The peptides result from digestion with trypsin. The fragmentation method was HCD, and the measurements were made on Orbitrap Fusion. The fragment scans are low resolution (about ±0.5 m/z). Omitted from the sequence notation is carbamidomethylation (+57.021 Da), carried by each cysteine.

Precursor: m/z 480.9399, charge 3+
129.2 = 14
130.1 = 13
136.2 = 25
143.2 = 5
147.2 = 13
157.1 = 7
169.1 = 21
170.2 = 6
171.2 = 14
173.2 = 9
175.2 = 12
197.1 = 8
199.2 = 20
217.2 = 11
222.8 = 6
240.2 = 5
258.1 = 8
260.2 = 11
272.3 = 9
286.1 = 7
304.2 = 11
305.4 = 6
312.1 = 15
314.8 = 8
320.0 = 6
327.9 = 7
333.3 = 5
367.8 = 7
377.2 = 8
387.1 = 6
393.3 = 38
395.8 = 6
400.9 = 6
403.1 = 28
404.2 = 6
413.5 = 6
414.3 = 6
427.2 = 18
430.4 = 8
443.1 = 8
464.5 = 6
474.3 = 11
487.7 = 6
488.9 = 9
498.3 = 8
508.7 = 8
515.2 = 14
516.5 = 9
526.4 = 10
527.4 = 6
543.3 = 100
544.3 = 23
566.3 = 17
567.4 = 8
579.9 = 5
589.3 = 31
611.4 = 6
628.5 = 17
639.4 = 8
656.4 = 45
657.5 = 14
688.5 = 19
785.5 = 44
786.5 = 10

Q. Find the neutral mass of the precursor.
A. The value is 1439.798 Da, the product of (m/z − 1.00728) and 3.

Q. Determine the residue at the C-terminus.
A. Lysine, i.e. K.

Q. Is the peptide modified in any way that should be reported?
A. The answer is no.

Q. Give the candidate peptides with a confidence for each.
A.
  LRSGELPVDDVLK (99%)

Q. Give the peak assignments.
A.
147.2 y1
260.2 y2
272.3 b5²⁺
377.2 b7²⁺
393.3 y7²⁺
414.3 b4
474.3 y4
543.3 b5 or y10²⁺
589.3 y5
656.4 b6
657.5 b6 M+1
688.5 y6
785.5 y7
786.5 y7 M+1

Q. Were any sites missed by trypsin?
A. The number of missed sites is 1: after R2.